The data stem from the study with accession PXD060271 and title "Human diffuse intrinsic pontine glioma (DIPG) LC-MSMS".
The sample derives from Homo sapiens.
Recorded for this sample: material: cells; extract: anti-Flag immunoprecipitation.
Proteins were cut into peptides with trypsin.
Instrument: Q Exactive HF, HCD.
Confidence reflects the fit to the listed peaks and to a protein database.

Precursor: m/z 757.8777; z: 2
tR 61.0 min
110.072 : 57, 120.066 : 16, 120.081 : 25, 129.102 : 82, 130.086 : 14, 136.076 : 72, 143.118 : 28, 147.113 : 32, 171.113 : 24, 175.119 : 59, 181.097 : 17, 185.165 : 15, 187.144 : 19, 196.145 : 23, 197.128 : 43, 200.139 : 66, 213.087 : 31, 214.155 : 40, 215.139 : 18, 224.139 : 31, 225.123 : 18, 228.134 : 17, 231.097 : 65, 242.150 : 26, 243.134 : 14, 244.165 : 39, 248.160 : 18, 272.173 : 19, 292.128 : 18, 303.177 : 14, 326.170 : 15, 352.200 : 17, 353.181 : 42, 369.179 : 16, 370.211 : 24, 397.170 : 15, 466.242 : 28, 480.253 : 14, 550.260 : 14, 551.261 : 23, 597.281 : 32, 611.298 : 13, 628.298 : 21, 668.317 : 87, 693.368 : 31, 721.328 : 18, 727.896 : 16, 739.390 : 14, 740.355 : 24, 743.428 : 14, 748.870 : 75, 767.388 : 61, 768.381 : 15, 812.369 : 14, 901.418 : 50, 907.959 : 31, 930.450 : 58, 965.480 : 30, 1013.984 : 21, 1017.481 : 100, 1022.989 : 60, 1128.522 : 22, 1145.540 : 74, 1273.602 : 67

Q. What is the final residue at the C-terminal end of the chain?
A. R = arginine.

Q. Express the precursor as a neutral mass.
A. In daltons, 1513.741, from (m/z − 1.00728) × 2.

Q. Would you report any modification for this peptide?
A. None to report.

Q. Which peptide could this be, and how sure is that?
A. QLQQSYVAMYQR
Confidence: 0.99

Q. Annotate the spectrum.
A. 175.119 y1 +R, 303.177 y2 +Q, 466.242 y3 +Y, 597.281 y4 +M, 668.317 y5 +A, 767.388 y6 +V, 930.450 y7 +Y, 1017.481 y8 +S, 1145.540 y9 +Q, 1273.602 y10 +Q, 242.150 b2 +QL, 370.211 b3 +Q, 1128.522 y9-NH3, 628.298 y10-H2O 2+, 224.139 b2-H2O, 225.123 b2-NH3, 352.200 b3-H2O, 353.181 b3-NH3, 480.253 b4-H2O, 214.155 a2, 748.870 precursor-H2O 2+, 143.118 int(VA-CO), 171.113 int(VA), 292.128 int(YQ), 136.076 imm Y

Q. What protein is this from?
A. Leucine zipper putative tumor suppressor 1 (LZTS1, Q9Y250), residues 545 to 556.

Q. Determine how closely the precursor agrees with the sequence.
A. Expected m/z 757.8747; deviation +4.0 ppm.